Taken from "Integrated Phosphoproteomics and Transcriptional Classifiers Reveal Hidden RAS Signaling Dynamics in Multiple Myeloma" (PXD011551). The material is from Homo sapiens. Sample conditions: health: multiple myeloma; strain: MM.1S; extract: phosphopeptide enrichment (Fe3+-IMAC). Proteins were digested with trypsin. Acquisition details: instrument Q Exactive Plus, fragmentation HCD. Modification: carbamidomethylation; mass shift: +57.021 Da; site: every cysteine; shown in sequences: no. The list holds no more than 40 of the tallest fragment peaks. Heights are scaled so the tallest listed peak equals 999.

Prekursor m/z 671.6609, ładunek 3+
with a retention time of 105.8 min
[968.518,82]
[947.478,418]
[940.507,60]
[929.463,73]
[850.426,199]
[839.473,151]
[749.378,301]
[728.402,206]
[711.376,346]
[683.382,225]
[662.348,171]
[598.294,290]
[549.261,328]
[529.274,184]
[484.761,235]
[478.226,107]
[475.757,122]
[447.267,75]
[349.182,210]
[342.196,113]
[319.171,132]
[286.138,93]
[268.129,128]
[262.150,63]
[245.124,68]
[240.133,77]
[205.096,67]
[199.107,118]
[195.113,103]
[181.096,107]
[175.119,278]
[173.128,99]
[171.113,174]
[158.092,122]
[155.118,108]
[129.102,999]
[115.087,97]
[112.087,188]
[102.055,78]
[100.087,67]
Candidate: LSRGDS(+79.97)LKEPTSIAESSR (good)
Monoisotopic mass: 2011.9576 Da | Explained intensity: 65% | Bond coverage: 10 of 17 | From protein: Palmitoyltransferase ZDHHC5 (ZDHHC5, Q9C0B5) | Residues: 375-392 | Precursor neutral mass: 2011.961 Da | Residues whose order the peaks leave open: L1-D5, S6-E9
Explained peaks:
175.12: y1
262.15: y2
349.18: y3
478.23: y4
549.26: y5
662.35: y6
749.38: y7
850.43: y8
947.48: y9
529.27: b5
158.09: y1-NH3
245.12: y2-NH3
929.46: y9-H2O
598.29: b6-H3PO4
711.38: b7-H3PO4
839.47: b8-H3PO4
968.52: b9-H3PO4
484.76: b9-H3PO4²⁺
173.13: a2
171.11: int(PT-CO)
181.10: int(PT-H2O)
199.11: int(PT)
268.13: int(PTS-H2O)
286.14: int(PTS)
102.06: E immonium
112.09: R-NH3 immonium